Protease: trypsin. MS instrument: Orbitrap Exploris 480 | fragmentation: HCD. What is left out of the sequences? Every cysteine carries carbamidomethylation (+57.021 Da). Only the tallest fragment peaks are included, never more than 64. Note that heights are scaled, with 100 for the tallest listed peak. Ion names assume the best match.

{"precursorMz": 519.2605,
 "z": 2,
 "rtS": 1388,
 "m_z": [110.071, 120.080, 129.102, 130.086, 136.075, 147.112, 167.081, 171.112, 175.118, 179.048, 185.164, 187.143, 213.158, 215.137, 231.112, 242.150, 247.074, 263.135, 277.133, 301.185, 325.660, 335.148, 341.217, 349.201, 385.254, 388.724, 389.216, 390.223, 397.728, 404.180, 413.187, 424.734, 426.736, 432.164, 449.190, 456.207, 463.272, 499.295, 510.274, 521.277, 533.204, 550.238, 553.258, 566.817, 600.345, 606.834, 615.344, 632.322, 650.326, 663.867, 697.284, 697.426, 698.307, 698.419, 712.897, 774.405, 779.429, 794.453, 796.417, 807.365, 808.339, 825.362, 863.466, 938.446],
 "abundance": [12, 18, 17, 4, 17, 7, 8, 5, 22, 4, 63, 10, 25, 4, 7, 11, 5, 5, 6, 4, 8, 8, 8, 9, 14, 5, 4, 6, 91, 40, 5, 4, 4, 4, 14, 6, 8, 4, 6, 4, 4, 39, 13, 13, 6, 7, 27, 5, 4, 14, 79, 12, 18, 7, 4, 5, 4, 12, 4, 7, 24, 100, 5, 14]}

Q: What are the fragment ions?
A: 825.362 is y(6)+, 185.164 is a(2)+, 404.180 is y(6)-H2O++, 550.238 is y(4)+, 213.158 is b(2)+, 808.339 is y(6)-NH3+, 175.118 is y(1)+, 120.080 is imm F, 938.446 is y(7)+, 449.190 is y(3)+, 242.150 is internal-LQ, 335.148 is y(2)+, 341.217 is b(3)+, 413.187 is y(6)++, 432.164 is y(3)-NH3+, 389.216 is internal-LQF

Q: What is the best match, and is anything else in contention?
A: VLQFTNCR
Confidence: 0.99
Other candidates: none found

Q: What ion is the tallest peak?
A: m/z 825.362 is due to y(6)+, that is, the last 6 residues (QFTNCR), charge 1+.

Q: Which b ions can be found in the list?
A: b2 and b3.

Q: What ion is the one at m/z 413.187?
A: The identity of the m/z 413.187 peak is y(6)++: the last 6 residues (QFTNCR), charge 2+.

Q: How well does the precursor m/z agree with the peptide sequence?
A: The theoretical m/z is 519.2635, which gives an error of -5.7 ppm.